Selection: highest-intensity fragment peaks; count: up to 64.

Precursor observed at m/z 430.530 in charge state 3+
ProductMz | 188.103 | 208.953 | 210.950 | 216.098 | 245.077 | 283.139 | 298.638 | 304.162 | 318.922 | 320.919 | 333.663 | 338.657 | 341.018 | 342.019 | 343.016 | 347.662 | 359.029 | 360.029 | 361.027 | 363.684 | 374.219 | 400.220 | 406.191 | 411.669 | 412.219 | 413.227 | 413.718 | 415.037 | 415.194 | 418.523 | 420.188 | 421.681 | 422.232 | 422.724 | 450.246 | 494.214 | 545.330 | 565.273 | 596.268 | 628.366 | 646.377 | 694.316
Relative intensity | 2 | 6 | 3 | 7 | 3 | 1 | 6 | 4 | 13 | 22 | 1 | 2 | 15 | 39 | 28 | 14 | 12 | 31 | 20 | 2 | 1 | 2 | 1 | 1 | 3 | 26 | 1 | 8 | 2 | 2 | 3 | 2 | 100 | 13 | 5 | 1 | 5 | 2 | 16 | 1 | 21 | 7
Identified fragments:
304.16,y2 +ER
596.27,y4 +YE
298.64,y4++
450.25,b4
565.27,b5 +D
283.14,b5++
694.32,b6 +E
347.66,b6++
415.19,y3-H2O
411.67,y6-H2O++
338.66,b6-H2O++
420.19,b7-H2O++
Candidates:
1. HLAQDEYEER [low]

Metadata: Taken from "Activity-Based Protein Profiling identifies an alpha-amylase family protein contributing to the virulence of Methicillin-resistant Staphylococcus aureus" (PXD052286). The sample derives from Staphylococcus aureus. Activity-based protein profiling was used to find active retaining glycosidases in methicillin-resistant Staphylococcus aureus as possible drug targets. Live USA300 JE2 cells were labelled with a cocktail of three biotinylated glycosidase probes or with DMSO vehicle, in three biological replicates, and the probe-bound proteins were enriched on streptavidin and identified by LC-MS/MS. Candidate enzymes were then tested by CRISPRi silencing for growth, biofilm formation and virulence. Digested with trypsin. Fragmentation was carried out by CID, with LTQ Orbitrap as the instrument.